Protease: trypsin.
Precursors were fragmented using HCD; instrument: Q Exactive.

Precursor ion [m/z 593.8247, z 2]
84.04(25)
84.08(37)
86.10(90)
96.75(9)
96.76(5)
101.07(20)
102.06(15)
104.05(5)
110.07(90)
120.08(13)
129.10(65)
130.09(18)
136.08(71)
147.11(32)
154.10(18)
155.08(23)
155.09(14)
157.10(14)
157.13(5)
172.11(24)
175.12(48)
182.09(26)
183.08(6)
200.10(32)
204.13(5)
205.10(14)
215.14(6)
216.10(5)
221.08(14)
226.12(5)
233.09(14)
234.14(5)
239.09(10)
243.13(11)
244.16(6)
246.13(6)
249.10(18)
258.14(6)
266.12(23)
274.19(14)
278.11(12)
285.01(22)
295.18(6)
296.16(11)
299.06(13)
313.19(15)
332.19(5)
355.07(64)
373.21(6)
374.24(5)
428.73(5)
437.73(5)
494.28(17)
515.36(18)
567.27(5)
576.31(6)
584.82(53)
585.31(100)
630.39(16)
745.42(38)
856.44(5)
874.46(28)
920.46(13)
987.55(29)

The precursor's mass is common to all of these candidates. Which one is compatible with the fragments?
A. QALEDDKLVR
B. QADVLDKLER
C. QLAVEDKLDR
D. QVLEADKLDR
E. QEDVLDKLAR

Candidate A. How many b and y ions match? 12 for A, 4 for B, 4 for C, 1 for D and 1 for E.

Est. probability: 99%
Ion assignments:
- immonium E-H2O, 84.04
- immonium K-NH3, 84.08
- immonium L/I, 86.10
- a1, 101.07
- immonium E, 102.06
- a2, 172.11
- y1, 175.12
- b2-H2O, 182.09
- b2-NH3, 183.08
- b2, 200.10
- LE-CO internal, 215.14
- LE internal, 243.13
- y2, 274.19
- b3-H2O, 295.18
- b3-NH3, 296.16
- b3, 313.19
- y6^2+, 373.21
- y7-H2O^2+, 428.73
- y7^2+, 437.73
- y8^2+, 494.28
- y4, 515.36
- parent-H2O^2+, 584.82
- parent-NH3^2+, 585.31
- y5, 630.39
- y6, 745.42
- y7-H2O, 856.44
- y7, 874.46
- y8, 987.55